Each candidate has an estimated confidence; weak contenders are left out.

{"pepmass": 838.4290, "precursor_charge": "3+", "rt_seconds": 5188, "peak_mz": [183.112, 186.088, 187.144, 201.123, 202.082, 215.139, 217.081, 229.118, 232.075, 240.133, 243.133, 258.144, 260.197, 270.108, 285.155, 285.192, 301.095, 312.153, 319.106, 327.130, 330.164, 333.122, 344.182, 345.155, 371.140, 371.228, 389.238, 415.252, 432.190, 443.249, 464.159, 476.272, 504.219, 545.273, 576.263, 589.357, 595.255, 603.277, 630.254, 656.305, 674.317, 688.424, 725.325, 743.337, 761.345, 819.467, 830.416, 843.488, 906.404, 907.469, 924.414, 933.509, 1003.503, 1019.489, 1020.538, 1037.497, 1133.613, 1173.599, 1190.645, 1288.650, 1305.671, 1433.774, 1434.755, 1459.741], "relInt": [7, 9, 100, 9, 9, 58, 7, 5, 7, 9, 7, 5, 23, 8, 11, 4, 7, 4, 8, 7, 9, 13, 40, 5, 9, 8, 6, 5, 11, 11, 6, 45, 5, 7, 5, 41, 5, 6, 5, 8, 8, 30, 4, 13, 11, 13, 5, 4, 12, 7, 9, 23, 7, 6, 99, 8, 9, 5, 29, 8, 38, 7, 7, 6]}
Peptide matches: unassigned

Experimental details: This sample is of Dreissena polymorpha origin. The peptides result from digestion with trypsin. The mass spectrometer was Q Exactive HF.